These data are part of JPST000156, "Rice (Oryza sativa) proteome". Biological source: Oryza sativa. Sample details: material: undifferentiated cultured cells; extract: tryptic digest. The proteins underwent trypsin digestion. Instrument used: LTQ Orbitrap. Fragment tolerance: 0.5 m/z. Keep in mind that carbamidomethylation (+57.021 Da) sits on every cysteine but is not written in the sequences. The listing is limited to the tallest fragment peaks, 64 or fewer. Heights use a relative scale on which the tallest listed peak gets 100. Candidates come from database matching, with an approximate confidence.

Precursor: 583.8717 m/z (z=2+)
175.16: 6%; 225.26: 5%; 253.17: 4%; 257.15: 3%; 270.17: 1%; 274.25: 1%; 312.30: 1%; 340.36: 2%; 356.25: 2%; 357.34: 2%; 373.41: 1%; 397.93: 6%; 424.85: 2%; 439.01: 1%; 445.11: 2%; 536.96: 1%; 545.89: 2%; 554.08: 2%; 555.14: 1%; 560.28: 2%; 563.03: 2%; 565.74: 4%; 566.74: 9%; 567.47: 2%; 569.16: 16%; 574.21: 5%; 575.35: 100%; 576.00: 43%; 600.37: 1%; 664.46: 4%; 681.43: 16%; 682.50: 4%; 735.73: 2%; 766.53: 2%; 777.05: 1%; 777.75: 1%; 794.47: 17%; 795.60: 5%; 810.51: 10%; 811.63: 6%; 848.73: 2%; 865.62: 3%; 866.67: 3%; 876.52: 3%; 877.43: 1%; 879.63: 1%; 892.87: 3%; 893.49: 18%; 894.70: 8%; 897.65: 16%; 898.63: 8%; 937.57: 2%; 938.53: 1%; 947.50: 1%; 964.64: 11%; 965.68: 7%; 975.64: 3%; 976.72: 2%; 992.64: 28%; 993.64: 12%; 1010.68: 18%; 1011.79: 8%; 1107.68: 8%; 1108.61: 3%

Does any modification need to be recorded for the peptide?
Modifications to report: none.

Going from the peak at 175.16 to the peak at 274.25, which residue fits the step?
That is a gap of 99.09, so it matches valine (V) (residue mass 99.07).

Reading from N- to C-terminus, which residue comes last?
Residue: arginine (R).

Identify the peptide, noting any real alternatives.
RLSPLNLVVR, 0.99

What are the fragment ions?
175.16 -> y1, 274.25 -> y2, 810.51 -> y7, 897.65 -> y8, 1010.68 -> y9, 681.43 -> b6, 794.47 -> b7, 893.49 -> b8, 992.64 -> b9, 257.15 -> y2-NH3, 253.17 -> b2-NH3, 664.46 -> b6-NH3, 876.52 -> b8-NH3, 975.64 -> b9-NH3, 766.53 -> a7, 865.62 -> a8, 964.64 -> a9, 575.35 -> prec-H2O++, 682.50 -> b6 M+1, 795.60 -> b7 M+1, 811.63 -> y7 M+1, 877.43 -> b8-NH3 M+1, 898.63 -> y8 M+1, 976.72 -> b9-NH3 M+1, 1011.79 -> y9 M+1

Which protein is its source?
RNA helicase (OsJ_09899, B9F662), residues 511 to 520.

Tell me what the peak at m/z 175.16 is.
The signal at m/z 175.16 corresponds to y1, namely the last residue (R), charge 1+.

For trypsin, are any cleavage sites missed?
1, after R1.